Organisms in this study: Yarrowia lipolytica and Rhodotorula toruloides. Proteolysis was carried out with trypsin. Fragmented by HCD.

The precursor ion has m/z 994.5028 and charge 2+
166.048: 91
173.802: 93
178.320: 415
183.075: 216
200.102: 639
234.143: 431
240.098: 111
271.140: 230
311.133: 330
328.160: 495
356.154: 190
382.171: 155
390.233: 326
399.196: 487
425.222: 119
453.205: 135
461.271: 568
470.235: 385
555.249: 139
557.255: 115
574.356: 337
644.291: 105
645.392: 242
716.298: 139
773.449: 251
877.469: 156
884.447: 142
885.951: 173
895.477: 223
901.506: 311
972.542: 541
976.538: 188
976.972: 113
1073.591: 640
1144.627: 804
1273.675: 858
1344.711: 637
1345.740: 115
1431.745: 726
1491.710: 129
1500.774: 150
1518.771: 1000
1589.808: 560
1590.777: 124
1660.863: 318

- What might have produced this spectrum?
  1) AQQAASSAQ(+0.98)ATAQQALAGVSK: 0.99

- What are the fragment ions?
  183.075 [b2-NH3]; 200.102 [b2]; 234.143 [y2]; 271.140 [QAA internal]; 311.133 [b3-NH3]; 328.160 [b3]; 382.171 [b4-NH3]; 390.233 [y4]; 399.196 [b4]; 453.205 [b5-NH3]; 461.271 [y5]; 470.235 [b5]; 574.356 [y6]; 644.291 [b7]; 645.392 [y7]; 773.449 [y8]; 885.951 [y19-H2O 2+]; 901.506 [y9]; 972.542 [y10]; 1073.591 [y11]; 1144.627 [y12]; 1273.675 [y13]; 1344.711 [y14]; 1431.745 [y15]; 1500.774 [y16-H2O]; 1518.771 [y16]; 1589.808 [y17]; 1660.863 [y18]